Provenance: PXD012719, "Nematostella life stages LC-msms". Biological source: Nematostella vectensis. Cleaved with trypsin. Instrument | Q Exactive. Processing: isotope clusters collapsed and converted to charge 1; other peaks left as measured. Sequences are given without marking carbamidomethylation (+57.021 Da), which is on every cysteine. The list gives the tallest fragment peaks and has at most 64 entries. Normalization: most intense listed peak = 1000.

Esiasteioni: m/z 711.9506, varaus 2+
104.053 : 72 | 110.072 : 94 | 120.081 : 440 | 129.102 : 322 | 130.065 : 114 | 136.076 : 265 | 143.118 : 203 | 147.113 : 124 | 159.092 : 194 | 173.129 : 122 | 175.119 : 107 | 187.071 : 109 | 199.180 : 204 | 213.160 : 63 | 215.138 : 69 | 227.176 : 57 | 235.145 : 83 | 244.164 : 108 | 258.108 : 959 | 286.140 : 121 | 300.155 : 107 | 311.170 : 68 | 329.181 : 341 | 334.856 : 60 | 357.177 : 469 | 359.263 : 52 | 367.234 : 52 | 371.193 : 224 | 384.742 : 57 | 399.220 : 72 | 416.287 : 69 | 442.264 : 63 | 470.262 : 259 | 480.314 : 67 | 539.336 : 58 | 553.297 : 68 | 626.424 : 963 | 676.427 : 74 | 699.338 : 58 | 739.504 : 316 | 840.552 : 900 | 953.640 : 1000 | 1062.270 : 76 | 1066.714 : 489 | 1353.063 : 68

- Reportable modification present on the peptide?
  The answer is no.

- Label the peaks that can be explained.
    129.10 y1-H2O
  147.11 y1
  187.07 b2
  199.18 internal LI-CO
  213.16 internal VL
  215.14 internal IT
  227.18 internal LI
  258.11 b3
  286.14 internal DAV
  329.18 a4
  357.18 b4
  359.26 y3
  367.23 internal PLGV
  399.22 internal DAVL
  416.29 y4
  442.26 a5
  470.26 b5
  626.42 y6
  676.43 y13++
  739.50 y7
  840.55 y8
  953.64 y9
  1066.71 y10

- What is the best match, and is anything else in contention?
  ADAVLITLPLGVLK (prob. 0.99)

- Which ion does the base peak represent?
  m/z 953.640 corresponds to y9, i.e. the last 9 residues (ITLPLGVLK), charge 1+.

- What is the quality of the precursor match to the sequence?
  That is an error of +0.6 ppm, since the calculated m/z is 711.9502.

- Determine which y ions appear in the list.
  y1, y3, y4, y6, y7, y8, y9, y10 and y13.